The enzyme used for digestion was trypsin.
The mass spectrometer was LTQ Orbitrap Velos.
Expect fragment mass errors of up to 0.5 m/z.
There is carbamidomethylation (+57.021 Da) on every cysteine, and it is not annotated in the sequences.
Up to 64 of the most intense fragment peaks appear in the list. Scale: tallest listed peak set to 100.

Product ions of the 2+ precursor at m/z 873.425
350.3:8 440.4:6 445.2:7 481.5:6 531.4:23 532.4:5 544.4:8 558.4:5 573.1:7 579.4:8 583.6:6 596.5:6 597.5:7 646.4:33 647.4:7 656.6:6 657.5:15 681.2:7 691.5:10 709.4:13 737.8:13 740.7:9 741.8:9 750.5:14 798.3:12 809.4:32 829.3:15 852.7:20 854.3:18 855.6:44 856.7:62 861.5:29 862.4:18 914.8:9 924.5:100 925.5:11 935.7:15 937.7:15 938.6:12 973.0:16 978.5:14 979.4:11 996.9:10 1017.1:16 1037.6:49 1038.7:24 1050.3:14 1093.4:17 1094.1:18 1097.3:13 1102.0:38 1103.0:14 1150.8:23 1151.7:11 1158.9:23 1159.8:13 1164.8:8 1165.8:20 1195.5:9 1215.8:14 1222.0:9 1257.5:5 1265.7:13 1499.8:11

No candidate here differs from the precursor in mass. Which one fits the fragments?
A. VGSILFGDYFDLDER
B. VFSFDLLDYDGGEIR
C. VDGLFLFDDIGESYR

VFSFDLLDYDGGEIR, candidate B.

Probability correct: 0.99
Peak labels: y5 531.4 | y6 646.4 | y7 809.4 | y8 924.5 | y9 1037.6 | y10 1150.8 | y11 1265.7 | y13 1499.8 | y13^2 750.5 | b4 481.5 | b5 596.5 | b6 709.4 | b8 937.7 | b5-NH3 579.4 | b6-H2O 691.5 | y5+i 532.4 | y6+i 647.4 | y8+i 925.5 | b8+i 938.6 | y9+i 1038.7 | y10+i 1151.7